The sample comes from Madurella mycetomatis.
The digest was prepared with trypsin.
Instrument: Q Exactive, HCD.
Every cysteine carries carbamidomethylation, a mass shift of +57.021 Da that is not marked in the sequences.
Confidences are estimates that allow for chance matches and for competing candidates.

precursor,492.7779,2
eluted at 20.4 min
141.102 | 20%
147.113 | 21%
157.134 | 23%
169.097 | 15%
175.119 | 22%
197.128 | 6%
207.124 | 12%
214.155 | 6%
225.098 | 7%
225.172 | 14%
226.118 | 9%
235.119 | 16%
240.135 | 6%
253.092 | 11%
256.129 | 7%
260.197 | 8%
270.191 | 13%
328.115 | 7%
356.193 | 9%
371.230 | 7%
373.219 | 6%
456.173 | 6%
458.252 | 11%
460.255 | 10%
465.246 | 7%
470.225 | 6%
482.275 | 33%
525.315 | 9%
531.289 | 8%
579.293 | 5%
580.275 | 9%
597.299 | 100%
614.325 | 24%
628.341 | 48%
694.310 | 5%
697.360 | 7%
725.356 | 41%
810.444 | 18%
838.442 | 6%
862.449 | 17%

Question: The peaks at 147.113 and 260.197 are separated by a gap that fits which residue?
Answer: That is a gap of 113.084, so it matches leucine or isoleucine (L/I) (residue mass 113.084).

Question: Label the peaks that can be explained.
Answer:
147.113: y1
260.197: y2
270.191: b2
482.275: b4
597.299: b5
725.356: b6
838.442: b7
371.230: y3-NH3
465.246: b4-NH3
579.293: b5-H2O
580.275: b5-NH3
697.360: a6
810.444: a7
328.115: int. PDD
456.173: int. PDDQ

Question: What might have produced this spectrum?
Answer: RLPDDQLK, firm

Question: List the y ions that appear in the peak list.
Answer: y1 and y2.